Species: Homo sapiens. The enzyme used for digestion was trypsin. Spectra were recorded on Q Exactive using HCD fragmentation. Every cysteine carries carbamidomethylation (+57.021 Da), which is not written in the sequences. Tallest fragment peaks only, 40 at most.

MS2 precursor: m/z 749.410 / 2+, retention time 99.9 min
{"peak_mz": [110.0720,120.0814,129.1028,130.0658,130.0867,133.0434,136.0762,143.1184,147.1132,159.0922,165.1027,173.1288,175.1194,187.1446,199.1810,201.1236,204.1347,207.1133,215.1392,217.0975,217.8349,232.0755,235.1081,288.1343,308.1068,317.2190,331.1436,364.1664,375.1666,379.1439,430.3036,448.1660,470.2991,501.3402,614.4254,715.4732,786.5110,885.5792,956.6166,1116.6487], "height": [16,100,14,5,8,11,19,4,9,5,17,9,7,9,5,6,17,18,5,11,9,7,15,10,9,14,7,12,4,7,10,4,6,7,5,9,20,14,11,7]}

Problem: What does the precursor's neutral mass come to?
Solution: The value is 1496.805 Da, the product of (m/z − 1.00728) and 2.

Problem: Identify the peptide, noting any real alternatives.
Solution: FSFCAVATLALLGK
Estimated confidence: 99%
Alternative assignments: none

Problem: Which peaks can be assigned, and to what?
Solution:
immonium F: 120.0814
y1-H2O: 129.1028
y1-NH3: 130.0867
immonium C(cam): 133.0434
y1: 147.1132
int(TL-CO): 187.1446
y2: 204.1347
a2: 207.1133
int(TL): 215.1392
b2-H2O: 217.0975
int(CA): 232.0755
b2: 235.1081
int(FC): 308.1068
y3: 317.2190
int(CAV): 331.1436
b3-H2O: 364.1664
int(FCA): 379.1439
y4: 430.3036
y10-NH3++: 470.2991
y5: 501.3402
y6: 614.4254
y7: 715.4732
y8: 786.5110
y9: 885.5792
y10: 956.6166
y11: 1116.6487

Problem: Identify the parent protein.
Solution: Geranylgeranyl transferase type-2 subunit beta (RABGGTB, P53611), residues 145 to 158.

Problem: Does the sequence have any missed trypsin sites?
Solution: Zero missed sites.

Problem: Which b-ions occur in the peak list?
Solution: b2.

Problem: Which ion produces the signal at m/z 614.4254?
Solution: m/z 614.4254 is labelled y6, which refers to the last 6 residues (LALLGK), charge 1+.